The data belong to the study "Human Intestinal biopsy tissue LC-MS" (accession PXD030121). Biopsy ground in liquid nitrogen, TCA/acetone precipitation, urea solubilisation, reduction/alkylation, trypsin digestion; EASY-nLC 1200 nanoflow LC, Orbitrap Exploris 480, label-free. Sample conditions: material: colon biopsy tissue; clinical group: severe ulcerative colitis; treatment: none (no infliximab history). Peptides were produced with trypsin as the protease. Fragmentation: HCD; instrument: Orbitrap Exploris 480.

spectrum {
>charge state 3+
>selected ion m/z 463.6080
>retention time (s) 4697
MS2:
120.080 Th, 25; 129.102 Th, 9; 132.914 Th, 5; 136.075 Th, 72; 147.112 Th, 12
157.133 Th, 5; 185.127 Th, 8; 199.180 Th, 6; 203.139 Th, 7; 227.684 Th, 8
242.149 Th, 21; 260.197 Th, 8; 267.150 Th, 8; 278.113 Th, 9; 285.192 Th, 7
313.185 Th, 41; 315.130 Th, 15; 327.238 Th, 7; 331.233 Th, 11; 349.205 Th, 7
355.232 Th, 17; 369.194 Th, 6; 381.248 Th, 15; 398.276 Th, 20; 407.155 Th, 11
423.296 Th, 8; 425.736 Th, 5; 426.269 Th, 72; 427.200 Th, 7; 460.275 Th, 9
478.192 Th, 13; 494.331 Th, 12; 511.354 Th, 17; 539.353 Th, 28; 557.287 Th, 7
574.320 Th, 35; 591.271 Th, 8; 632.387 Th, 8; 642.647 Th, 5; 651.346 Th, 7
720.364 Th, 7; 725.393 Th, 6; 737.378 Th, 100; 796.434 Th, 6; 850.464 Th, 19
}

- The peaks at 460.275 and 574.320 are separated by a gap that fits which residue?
  A difference of 114.045 is observed; it matches asparagine (N), residue mass 114.043.

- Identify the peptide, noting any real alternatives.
  LGALALIYNEALK - 0.99

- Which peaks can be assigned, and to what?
  y1	147.11
y2	260.20
y3	331.23
y4	460.28
y5	574.32
y6	737.38
y6++	369.19
y7	850.46
y7++	425.74
b3	242.15
b4	355.23
b5	426.27
b6	539.35
y1-H2O	129.10
y5-NH3	557.29
a4	327.24
a5	398.28
a6	511.35
internal AL-CO	157.13
internal AL	185.13
internal YN	278.11
internal GALA	313.19
internal NEA	315.13
internal YNE	407.16
internal YNEA	478.19
Imm-Y	136.08

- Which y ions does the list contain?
  y1, y2, y3, y4, y5, y6 and y7.